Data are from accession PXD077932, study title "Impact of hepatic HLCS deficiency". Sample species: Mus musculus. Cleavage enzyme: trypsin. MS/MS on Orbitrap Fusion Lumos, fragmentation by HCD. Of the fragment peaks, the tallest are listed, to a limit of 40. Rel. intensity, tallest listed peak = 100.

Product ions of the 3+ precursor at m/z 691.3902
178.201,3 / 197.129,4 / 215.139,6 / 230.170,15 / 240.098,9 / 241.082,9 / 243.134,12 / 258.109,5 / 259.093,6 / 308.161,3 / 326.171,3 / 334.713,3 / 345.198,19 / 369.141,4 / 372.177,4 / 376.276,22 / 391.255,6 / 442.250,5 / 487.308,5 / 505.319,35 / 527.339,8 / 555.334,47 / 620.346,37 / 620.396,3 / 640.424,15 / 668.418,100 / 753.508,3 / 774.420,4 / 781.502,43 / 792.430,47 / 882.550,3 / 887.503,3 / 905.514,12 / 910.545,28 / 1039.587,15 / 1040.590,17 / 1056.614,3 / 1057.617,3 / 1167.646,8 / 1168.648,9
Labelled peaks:
mz,ion
376.276,y1 +K[TMT6plex]
505.319,y2 +E
620.346,y3 +D
792.430,y5 +TA
905.514,y6 +L
345.198,b1 +[TMT6plex]-D
442.250,b2 +P
555.334,b3 +L
668.418,b4 +I
781.502,b5 +L
910.545,b6 +E
1039.587,b7 +E
1167.646,b8 +Q
487.308,y2-H2O
774.420,y5-H2O
887.503,y6-H2O
527.339,a3
640.424,a4
753.508,a5
882.550,a6
197.129,internal LT-H2O
215.139,internal LT
240.098,internal EQ-H2O
241.082,internal EE-H2O
243.134,internal LE
258.109,internal EQ
259.093,internal EE
372.177,internal LEE
230.170,tag ion
1040.590,b7 isotope
1168.648,b8 isotope
Potential peptides:
- [TMT6plex]-DPLILEEQLTADEK[TMT6plex] [near certain]
Mods: a TMT 6/10/11-plex tag on the N-terminus and a TMT 6/10/11-plex tag on K14 | Formula: C86[13C]8H156N18[15N]2O31 | Monoisotopic mass: 2071.1454 Da | Share of listed intensity explained: 95% | Cleavages seen: 12 of 13 | Protein: Glutaryl-CoA dehydrogenase, mitochondrial (Gcdh, Q60759) | Protein positions: 52-65 | Protein's organism: Mus musculus | Precursor neutral mass: 2071.149 Da